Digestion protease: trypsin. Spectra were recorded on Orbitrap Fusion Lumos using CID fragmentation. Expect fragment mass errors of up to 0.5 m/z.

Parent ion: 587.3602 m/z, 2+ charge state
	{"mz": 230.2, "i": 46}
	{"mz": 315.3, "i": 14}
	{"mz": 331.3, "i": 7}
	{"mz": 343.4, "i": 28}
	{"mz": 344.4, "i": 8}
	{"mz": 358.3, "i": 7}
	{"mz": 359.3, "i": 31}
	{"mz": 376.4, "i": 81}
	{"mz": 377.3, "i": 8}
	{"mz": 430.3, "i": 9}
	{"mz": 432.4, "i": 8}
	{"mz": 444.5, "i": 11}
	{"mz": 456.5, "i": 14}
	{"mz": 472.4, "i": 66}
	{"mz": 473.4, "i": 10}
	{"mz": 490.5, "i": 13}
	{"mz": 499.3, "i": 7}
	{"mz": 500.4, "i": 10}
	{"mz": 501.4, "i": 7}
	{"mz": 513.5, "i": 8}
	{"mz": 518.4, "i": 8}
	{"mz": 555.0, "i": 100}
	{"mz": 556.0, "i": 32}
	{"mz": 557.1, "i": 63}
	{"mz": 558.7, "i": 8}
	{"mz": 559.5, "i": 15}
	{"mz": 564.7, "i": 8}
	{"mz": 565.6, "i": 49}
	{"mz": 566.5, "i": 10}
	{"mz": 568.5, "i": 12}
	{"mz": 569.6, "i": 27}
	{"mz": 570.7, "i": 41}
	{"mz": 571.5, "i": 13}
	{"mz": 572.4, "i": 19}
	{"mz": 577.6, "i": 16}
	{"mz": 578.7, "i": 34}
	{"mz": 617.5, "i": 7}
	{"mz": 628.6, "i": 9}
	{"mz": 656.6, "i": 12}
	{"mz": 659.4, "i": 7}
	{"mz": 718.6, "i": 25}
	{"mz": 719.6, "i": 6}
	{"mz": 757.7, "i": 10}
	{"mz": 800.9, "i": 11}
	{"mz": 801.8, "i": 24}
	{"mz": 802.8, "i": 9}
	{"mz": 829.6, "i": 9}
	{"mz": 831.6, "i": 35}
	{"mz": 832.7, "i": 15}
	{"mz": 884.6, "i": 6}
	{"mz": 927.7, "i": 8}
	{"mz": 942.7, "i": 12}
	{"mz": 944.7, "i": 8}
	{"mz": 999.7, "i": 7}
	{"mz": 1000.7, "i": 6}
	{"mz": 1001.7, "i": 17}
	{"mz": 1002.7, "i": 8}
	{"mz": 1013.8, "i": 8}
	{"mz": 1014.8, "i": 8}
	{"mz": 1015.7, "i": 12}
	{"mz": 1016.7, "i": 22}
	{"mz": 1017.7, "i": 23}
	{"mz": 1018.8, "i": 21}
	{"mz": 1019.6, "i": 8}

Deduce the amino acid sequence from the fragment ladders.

For precursor m/z 587.3602 and charge 2+: neutral mass 1172.706 Da.

y ions, from the C-terminus, starting at water plus a proton (19.018):
y ion 518.4: +499.4 = an unread stretch
y ion 617.5: +99.1 = V
y ion 718.6: +101.1 = T
y ion 831.6: +113.0 = L/I
From the final y ion to the full peptide (MH+): 342.1 = L/I with the terminal +229.16

The b series goes from the N-terminus, and its starting value is a proton (1.007):
b1 343.4: +342.4 = L/I with the terminal +229.16
b2 456.5: +113.1 = L/I
b4 656.6: +200.1 = a gap, perhaps A + E, or L/I + S, or T + V
b5 757.7: +101.1 = T
b7 942.7: +185.0 = a gap, perhaps A + N, or G + Q
b8 999.7: +57.0 = G
Subtract the last b ion from the whole peptide (MH+, less water): 156.0 = R

Reading, N- to C-terminus: (+229.16)-LLTVT<185.0>GR (unresolved stretches are given as masses). Each L may be isoleucine.

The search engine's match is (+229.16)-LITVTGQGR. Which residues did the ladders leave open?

Gap 185.0 -> GQ (185.080)
Calculated mass 1172.708 Da; observed 1172.706 Da.

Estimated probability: 99%
Peak identities: 315.3: a1+, 343.4: b1+, 456.5: b2+, 500.4: y5-H2O+, 518.4: y5+, 578.7: p-H2O++, 617.5: y6+, 656.6: b4+, 718.6: y7+, 719.6: y7+ isotope, 757.7: b5+, 831.6: y8+, 832.7: y8+ isotope, 942.7: b7+, 999.7: b8+